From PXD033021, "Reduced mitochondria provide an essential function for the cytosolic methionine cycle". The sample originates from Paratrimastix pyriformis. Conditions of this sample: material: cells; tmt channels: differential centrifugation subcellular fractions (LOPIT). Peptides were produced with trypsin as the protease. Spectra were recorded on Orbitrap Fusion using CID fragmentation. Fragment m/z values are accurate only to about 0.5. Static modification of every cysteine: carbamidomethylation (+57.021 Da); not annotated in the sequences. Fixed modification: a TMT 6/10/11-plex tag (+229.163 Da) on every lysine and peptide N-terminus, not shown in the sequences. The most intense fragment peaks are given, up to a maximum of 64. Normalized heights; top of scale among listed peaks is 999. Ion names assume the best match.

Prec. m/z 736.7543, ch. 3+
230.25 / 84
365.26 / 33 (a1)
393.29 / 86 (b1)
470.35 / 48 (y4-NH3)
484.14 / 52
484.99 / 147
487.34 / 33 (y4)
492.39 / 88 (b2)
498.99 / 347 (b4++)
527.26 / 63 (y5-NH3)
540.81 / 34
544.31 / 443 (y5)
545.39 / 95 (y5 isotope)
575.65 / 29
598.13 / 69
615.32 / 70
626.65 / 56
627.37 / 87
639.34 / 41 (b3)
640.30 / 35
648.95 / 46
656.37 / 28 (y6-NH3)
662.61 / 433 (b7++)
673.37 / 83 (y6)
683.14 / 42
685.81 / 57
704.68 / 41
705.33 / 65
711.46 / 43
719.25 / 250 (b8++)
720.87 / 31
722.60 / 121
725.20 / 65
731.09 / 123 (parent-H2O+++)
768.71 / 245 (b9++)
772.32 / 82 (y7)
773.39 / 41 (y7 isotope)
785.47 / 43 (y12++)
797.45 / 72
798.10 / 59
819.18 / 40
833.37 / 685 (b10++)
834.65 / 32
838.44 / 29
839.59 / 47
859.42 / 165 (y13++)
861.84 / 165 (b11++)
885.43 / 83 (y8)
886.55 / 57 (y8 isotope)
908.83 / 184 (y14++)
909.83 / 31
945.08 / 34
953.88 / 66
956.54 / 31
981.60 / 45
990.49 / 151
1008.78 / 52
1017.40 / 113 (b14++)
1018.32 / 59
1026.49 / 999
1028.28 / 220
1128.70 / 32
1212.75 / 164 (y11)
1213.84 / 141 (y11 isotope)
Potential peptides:
  YVFKPTEIVQ(deam)GPSQR - almost certain, 99%
PTMs: deamidation on Q10
Molecular formula: C96[13C]8H164N22[15N]2O28
Error: +2.5 ppm
Bond coverage: 10 of 14
Protein: Kinesin-like protein (PAPYR_8701, A0ABQ8UFJ9)
Position in protein: 923-937
Taxon: Paratrimastix pyriformis
Precursor neutral mass: 2207.241 Da